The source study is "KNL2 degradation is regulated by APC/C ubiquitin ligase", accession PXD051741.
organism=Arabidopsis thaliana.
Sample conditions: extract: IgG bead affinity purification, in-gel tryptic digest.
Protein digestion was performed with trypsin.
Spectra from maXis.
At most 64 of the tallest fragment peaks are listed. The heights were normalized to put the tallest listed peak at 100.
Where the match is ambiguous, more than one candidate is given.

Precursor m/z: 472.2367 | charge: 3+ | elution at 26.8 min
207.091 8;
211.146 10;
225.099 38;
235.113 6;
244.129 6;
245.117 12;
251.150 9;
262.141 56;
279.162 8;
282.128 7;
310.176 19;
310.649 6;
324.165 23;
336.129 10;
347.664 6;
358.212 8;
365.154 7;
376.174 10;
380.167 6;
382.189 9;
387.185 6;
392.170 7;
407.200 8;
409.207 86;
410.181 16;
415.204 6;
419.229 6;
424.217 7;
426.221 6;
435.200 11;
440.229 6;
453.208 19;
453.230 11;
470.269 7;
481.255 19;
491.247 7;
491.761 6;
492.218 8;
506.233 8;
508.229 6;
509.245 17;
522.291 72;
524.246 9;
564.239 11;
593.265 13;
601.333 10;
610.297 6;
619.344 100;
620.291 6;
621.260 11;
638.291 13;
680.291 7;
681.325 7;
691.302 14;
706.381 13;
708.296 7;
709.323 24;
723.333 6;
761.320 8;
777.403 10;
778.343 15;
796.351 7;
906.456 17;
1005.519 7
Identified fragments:
y5 619.344
y3 409.207
y4 522.291
y2 262.141
SH internal 225.099
b7 709.323
SHV internal 324.165
SHVE internal 453.208
y5(2+) 310.176
y8 906.456
b5 509.245
b4 410.181
b8-H2O 778.343
b6 638.291
y6 706.381
y2-NH3 245.117
y12(3+) 453.230
b6-NH3 621.260
PL internal 211.146
y7 777.403
y5-H2O 601.333
b5-NH3 492.218
PLF internal 358.212
b8 796.351
b4-H2O 392.170
y9 1005.519
a6 610.297
VEAS internal 387.185
y2-H2O 244.129
Matches:
#1 GQSHVEASPLFDK (0.99)
Formula: C62H95N17O21; Share of listed intensity explained: 70%; Cleavages seen: 9 of 12; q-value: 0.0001; Precursor neutral mass: 1413.688 Da